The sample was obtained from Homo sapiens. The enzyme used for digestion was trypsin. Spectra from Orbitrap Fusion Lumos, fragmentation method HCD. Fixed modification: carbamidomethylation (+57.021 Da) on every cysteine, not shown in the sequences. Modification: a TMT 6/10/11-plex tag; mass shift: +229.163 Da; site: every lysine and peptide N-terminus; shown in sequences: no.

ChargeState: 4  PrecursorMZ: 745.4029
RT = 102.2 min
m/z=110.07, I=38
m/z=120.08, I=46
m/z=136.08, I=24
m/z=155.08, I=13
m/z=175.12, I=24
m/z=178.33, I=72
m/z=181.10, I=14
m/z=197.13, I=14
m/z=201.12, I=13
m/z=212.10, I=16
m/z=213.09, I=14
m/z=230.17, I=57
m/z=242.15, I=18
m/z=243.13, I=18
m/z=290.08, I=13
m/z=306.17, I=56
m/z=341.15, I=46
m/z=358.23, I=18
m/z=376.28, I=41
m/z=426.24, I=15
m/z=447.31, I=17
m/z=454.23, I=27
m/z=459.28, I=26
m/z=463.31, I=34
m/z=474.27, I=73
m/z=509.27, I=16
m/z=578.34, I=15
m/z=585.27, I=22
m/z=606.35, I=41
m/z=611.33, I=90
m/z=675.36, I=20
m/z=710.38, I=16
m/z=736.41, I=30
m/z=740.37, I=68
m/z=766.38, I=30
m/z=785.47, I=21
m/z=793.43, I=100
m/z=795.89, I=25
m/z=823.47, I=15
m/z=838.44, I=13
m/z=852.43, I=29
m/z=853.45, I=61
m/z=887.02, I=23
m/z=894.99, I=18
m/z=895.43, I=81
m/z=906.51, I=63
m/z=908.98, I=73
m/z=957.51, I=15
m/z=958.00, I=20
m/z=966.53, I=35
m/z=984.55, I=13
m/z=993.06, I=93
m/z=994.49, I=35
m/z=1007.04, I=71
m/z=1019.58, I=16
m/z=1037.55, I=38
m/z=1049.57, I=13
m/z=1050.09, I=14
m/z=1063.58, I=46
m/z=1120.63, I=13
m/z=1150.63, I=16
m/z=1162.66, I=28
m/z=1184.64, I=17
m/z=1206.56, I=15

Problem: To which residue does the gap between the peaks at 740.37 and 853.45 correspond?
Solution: Gap 113.08: leucine or isoleucine (L/I), residue mass 113.08.

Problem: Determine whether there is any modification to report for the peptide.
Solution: None.

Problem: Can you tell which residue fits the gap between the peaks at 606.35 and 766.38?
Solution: The residue matching the gap of 160.03 is cysteine (C) with carbamidomethylation, residue mass 160.03.

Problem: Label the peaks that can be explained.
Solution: 175.12 (y1), 474.27 (y4), 611.33 (y5), 306.17 (y5 2+), 740.37 (y6), 853.45 (y7), 966.53 (y8), 1162.66 (y10), 887.02 (y15 2+), 993.06 (y17 2+), 358.23 (b1), 459.28 (b2), 606.35 (b3), 766.38 (b4), 994.49 (b6), 1206.56 (b8), 795.89 (b11 2+), 852.43 (b12 2+), 908.98 (b13 2+), 957.51 (b14 2+), 1007.04 (b15 2+), 1063.58 (b16 2+), 1184.64 (b18 2+), 984.55 (y17-NH3 2+), 197.13 (int. VP), 213.09 (int. PD), 243.13 (int. LE), 290.08 (int. CE), 710.38 (int. PDLDRI), 110.07 (imm H), 120.08 (imm F), 230.17 (tag ion), 958.00 (b14 2+ 13C)

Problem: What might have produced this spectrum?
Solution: QTFCEVPDLDRIIPVLLEHGLER
ID confidence: confident

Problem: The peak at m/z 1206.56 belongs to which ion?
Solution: The identity of the m/z 1206.56 peak is b8: the first 8 residues (QTFCEVPD), charge 1+.

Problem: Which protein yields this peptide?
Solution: DNA ligase 1 (LIG1, P18858), residues 505 to 527.